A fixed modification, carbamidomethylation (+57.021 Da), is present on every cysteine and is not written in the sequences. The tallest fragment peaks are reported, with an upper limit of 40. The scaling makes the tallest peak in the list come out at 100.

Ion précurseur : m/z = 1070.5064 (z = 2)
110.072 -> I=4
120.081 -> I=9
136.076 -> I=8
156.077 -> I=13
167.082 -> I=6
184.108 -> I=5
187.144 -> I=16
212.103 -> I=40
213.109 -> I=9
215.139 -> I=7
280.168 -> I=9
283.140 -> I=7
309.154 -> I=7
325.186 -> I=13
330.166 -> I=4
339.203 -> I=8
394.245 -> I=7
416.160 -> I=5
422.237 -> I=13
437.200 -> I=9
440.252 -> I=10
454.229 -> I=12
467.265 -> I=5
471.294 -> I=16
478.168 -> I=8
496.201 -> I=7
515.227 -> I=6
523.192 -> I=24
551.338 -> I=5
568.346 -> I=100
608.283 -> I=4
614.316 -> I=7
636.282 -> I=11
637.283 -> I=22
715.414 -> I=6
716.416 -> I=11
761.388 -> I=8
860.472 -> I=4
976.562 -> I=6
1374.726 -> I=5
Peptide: TLDSDYAPLQQFFVVMEH
Probability: 70%
Other contenders: none of these, 30%
Measured neutral mass: 2138.998 Da
Fragment annotation:
110.072,H immonium
120.081,F immonium
136.076,Y immonium
156.077,y1
187.144,a2
215.139,b2
330.166,b3
416.160,y3
515.227,y4

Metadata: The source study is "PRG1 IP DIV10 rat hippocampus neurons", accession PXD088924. The sample material stems from Rattus norvegicus. Sample details: material: primary hippocampal neurons, immunoprecipitate; time: 10 days in vitro. Digest: trypsin. Instrument for these spectra: Q Exactive HF-X. The peak lists were processed by MaxQuant, which moves fragments of known charge to their 1+ m/z.